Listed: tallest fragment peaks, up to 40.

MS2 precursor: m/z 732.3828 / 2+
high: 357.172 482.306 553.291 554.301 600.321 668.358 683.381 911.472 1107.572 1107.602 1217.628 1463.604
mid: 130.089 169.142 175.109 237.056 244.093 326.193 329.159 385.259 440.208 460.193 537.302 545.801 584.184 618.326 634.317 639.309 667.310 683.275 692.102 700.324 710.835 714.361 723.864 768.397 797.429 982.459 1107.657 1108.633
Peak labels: y3 at 385.259 | y4 at 482.306 | y6 at 683.381 | y7 at 797.429 | y8 at 911.472 | y10 at 1107.602 | y10++ at 554.301 | y11++ at 618.326 | b3 at 357.172 | b5 at 553.291 | b9 at 982.459 | y10-NH3++ at 545.801 | y11-H2O at 1217.628 | y12-NH3++ at 667.310 | precursor-NH3++ at 723.864 | internal DQ at 244.093 | internal DQPV at 440.208
Likeliest peptide: LDQPVNNSNPPLR
Estimated probability: 0.99
Not ruled out: none
PTMs: none; Calculated monoisotopic mass: 1462.7528 Da; Precursor error: -1.2 ppm; Bond coverage: 7 of 12; Stretches of unproven order: L1-D2, P4-V5, S8-N9, P11-R13

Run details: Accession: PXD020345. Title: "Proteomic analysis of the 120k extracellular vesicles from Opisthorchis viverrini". The sample under study is from Opisthorchis viverrini. Conditions of this sample: material: 120k extracellular vesicles from adult worm excretory/secretory products; medium: RPMI 1640 with 1% glucose; extract: intravesicular cargo proteins (sonication release); fraction: gel slice 4. For digestion, trypsin was used. Run on TripleTOF 6600.